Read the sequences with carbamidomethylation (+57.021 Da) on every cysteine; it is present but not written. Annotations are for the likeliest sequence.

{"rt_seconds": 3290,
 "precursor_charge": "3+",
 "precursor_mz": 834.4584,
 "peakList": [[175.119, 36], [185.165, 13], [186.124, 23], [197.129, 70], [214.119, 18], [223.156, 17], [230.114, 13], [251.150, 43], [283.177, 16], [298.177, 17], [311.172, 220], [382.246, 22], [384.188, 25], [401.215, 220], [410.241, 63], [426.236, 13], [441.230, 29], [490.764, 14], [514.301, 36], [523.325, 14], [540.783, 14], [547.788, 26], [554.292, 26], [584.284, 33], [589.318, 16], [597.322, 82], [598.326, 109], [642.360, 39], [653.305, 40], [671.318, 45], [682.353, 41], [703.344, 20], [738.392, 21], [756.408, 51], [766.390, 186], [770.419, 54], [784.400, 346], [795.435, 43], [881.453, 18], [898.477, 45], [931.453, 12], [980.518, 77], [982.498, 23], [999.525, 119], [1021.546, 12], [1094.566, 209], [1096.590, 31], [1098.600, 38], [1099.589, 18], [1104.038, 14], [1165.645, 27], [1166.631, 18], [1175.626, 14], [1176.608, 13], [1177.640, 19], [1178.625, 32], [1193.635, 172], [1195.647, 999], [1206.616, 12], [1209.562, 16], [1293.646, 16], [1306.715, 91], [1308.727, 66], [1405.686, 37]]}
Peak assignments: 1195.647: y10 | 784.400: b7 | 311.172: internal-PVN | 401.215: y3 | 1094.566: b10 | 766.390: b7-H2O | 1193.635: b11 | 999.525: y8 | 598.326: y10 2+ | 1306.715: b12 | 597.322: b11 2+ | 980.518: b9 | 197.129: internal-PV | 1308.727: y11 | 410.241: internal-PVNV | 770.419: y6 | 756.408: a7 | 898.477: y7 | 671.318: b6 | 251.150: b2 | 682.353: internal-PVTQQQ | 653.305: b6-H2O | 642.360: y5 | 1098.600: y9 | 175.119: y1 | 514.301: y4 | 584.284: b5 | 1178.625: y10-NH3 | 441.230: b8 2+ | 1165.645: a11 | 554.292: internal-PVTQQ | 547.788: b10 2+ | 384.188: y3-NH3 | 186.124: internal-VN-CO | 982.498: y8-NH3 | 1177.640: y10-H2O | 214.119: internal-VN | 881.453: b8 | 223.156: a2 | 298.177: internal-SIP | 589.318: y10-H2O 2+ | 523.325: internal-PVNVI | 490.764: b9 2+ | 1175.626: b11-H2O | 230.114: internal-TQ | 426.236: internal-PVTQ | 1176.608: b11-NH3
Rank 1: HLGFESIPVNVIPVTQQQIPER (very high)
Molecular formula: C113H181N31O33
Explained intensity: 92%
Cleavages seen: 17 of 21
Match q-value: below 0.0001
Taxon: Gibberella zeae
Observed mass: 2500.353 Da
Residues whose order the peaks leave open: H1-L2, G3-E5, P20-E21

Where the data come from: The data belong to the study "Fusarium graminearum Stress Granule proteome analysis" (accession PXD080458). Sample from Fusarium graminearum. The sample: extract: stress granule-enriched fraction. Digest: trypsin. Data were collected on Q Exactive.